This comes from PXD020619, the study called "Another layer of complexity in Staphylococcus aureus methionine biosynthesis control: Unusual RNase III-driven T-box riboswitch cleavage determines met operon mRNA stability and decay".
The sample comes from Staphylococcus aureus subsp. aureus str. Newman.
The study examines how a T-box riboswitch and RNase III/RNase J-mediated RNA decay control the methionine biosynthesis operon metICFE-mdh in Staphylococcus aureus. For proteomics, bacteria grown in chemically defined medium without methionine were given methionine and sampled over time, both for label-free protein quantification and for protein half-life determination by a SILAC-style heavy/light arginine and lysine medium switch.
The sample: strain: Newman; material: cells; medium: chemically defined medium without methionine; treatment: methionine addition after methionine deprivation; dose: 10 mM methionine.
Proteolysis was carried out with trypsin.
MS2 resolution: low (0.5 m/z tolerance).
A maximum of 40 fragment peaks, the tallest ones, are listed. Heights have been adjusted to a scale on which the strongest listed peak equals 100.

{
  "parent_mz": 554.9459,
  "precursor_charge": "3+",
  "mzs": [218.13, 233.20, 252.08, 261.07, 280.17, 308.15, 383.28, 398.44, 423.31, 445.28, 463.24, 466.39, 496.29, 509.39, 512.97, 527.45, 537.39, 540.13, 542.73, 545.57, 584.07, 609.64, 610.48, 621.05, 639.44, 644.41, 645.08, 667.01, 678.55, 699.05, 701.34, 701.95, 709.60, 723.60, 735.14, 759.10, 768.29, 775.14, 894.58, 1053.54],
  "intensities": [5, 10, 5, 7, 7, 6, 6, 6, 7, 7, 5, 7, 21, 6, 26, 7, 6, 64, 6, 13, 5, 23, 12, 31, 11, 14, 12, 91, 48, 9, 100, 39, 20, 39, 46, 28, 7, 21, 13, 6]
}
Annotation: 667.01 b10++, 678.55 y11++, 735.14 y12++, 723.60 b11++, 621.05 y10++, 759.10 b12++, 512.97 y8++, 609.64 b9++, 496.29 a4+, 545.57 b8++, 639.44 b5+, 423.31 b3+, 280.17 a2+, 445.28 y4+, 308.15 b2+, 398.44 b6++, 218.13 y2+
Candidate sequences:
1. (+57.02)-HLDTDRFFENIAK [50%]
2. H(+57.02)LDTDRFFENIAK [35%]